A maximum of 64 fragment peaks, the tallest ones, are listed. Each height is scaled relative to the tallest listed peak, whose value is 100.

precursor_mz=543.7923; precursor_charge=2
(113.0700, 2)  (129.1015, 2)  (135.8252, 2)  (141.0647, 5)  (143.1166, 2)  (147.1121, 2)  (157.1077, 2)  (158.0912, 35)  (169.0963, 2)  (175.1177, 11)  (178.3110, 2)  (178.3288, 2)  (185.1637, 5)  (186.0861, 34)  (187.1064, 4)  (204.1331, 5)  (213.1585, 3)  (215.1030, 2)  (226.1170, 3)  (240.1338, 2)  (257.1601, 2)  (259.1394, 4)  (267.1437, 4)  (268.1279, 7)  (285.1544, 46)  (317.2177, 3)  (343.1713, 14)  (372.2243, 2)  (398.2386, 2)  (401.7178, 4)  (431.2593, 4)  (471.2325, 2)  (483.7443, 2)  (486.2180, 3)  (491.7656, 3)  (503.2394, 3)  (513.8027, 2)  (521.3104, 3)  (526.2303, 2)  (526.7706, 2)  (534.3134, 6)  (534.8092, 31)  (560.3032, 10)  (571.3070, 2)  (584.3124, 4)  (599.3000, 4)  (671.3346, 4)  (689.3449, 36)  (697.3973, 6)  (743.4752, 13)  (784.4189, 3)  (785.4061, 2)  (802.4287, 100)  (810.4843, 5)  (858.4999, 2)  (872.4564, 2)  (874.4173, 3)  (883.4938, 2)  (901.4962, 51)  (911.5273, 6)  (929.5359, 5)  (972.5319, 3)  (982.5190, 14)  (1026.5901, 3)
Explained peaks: 147.1121 [y1 +K], 204.1331 [y2 +G], 317.2177 [y3 +L], 431.2593 [y4 +N], 560.3032 [y5 +E], 689.3449 [y6 +E], 802.4287 [y7 +I], 401.7178 [y7^2], 901.4962 [y8 +V], 972.5319 [y9 +A], 186.0861 [b2 +NA], 285.1544 [b3 +V], 398.2386 [b4 +I], 129.1015 [y1-18], 187.1064 [y2-17], 671.3346 [y6-18], 784.4189 [y7-18], 785.4061 [y7-17], 883.4938 [y8-18], 267.1437 [b3-18], 268.1279 [b3-17], 158.0912 [a2], 257.1601 [a3], 185.1637 [internal-VI-28], 213.1585 [internal-VI], 486.2180 [internal-IEEN]
Peptide call: NAVIEENLGK (firm, 99%)
Mods: none | Chemical formula: C46H79N13O17 | Precursor error: -1.5 ppm | Intensity explained: 67% | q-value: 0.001 | Observed mass: 1085.570 Da | Order not shown by the fragments: none

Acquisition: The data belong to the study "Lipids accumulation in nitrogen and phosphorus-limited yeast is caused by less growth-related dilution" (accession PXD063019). Species in the dataset: Yarrowia lipolytica and Rhodotorula toruloides. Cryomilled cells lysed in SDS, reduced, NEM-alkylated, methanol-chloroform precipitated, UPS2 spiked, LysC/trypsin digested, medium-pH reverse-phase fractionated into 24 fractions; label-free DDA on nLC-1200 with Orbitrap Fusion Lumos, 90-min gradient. Recorded for this sample: strain: IFO0880; material: cells; method: label-free data-dependent acquisition, Orbitrap Fusion Lumos. Proteolysis: trypsin. Ion dissociation was performed by HCD.